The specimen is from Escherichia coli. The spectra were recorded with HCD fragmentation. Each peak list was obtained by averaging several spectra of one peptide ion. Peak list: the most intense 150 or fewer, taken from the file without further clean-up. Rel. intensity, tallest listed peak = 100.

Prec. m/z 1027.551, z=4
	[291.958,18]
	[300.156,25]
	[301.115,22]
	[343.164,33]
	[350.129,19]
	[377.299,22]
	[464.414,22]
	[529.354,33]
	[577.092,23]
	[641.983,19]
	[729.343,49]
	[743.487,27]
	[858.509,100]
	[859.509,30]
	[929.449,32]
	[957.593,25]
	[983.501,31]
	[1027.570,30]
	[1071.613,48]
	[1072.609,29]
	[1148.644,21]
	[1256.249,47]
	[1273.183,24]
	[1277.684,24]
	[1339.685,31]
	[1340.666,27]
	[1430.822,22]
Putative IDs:
1) ADLLPHLQFLASQMN(+0.98)FLDIVPISAETGLNVDTIAAIVR (55%)
Annotation: 529.354 -> y(5), 743.487 -> y(7), 858.509 -> y(8), 957.593 -> y(9), 1071.613 -> y(10), 300.156 -> b(3), 1148.644 -> b(10), 1027.570 -> parent^4, 859.509 -> y(8) iso1, 1072.609 -> y(10) iso1